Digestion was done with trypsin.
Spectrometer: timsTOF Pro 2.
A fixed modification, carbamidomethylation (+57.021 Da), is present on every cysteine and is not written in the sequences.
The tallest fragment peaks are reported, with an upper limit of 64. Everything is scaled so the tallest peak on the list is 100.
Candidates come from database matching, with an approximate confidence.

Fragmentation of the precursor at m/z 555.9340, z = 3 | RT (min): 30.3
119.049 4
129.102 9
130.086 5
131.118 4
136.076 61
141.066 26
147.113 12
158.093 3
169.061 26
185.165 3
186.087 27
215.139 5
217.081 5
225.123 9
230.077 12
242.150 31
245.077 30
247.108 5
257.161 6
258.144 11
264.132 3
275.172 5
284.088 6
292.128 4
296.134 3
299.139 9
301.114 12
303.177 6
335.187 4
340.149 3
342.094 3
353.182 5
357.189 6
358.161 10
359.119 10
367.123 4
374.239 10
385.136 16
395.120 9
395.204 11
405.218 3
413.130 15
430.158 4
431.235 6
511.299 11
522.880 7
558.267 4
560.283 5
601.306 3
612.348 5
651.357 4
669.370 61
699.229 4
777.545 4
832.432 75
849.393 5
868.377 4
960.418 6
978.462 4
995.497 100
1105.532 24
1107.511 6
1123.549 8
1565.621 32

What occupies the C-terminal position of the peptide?
Lysine, written K.

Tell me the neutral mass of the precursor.
It is 1664.780 Da, since (m/z − 1.00728) × 3 gives that value.

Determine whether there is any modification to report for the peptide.
No modifications to list.

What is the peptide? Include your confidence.
ANDELQYYGTHVQK (confidence 99%)

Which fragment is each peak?
995.497 = y8, 832.432 = y7, 669.370 = y6, 136.076 = imm Y, 242.150 = int LQ, 245.077 = int DE, 186.087 = b2, 169.061 = b2-NH3, 1105.532 = y9-H2O, 413.130 = b4-NH3, 147.113 = y1, 230.077 = int ND, 301.114 = b3, 511.299 = y4, 258.144 = y2-NH3, 395.204 = int GTHV, 359.119 = int NDE, 374.239 = y3, 358.161 = int DEL, 129.102 = y1-H2O, 1123.549 = y9, 257.161 = y2-H2O, 284.088 = b3-NH3, 612.348 = y5, 130.086 = y1-NH3, 275.172 = y2, 217.081 = int DE-CO, 651.357 = y6-H2O, 292.128 = int QY, 978.462 = y8-NH3, 335.187 = y6++, 430.158 = b4, 158.093 = a2, 340.149 = int DEL-H2O, 296.134 = int GTH, 264.132 = int QY-CO

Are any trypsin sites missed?
No, none.

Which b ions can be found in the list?
b2, b3 and b4.